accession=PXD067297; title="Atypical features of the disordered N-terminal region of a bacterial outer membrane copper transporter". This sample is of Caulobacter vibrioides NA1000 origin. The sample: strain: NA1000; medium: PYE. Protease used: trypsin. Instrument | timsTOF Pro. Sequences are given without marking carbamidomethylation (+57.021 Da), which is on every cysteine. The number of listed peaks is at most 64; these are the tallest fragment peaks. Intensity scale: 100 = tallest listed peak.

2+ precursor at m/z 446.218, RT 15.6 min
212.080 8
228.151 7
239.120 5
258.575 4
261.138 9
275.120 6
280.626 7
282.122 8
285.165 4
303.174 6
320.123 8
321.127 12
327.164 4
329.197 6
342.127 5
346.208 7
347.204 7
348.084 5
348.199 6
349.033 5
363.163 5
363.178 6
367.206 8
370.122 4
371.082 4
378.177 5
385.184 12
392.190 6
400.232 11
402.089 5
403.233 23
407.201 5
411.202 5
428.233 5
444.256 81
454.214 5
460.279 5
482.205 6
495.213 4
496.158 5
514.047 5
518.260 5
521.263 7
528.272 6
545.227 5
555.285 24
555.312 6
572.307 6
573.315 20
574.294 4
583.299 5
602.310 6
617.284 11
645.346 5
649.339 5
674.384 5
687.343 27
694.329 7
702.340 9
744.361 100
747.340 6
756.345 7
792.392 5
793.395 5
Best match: FGDQPTAR (confidence 99%)
Modified residues: none
Formula: C38H58N12O13
Matched intensity: 43%
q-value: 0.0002
From protein: Phosphoenolpyruvate carboxylase (ppc, Q9A871)
Position in protein: 653-660
Taxon: Caulobacter vibrioides
Observed mass: 890.421 Da
Labelled peaks:
m/z 347.20: y3 +TAR
m/z 444.26: y4 +P
m/z 572.31: y5 +Q
m/z 687.34: y6 +D
m/z 744.36: y7 +G
m/z 320.12: b3 +FGD
m/z 545.23: b5 +QP
m/z 329.20: y3-H2O
m/z 555.29: y5-NH3
m/z 327.16: int QPT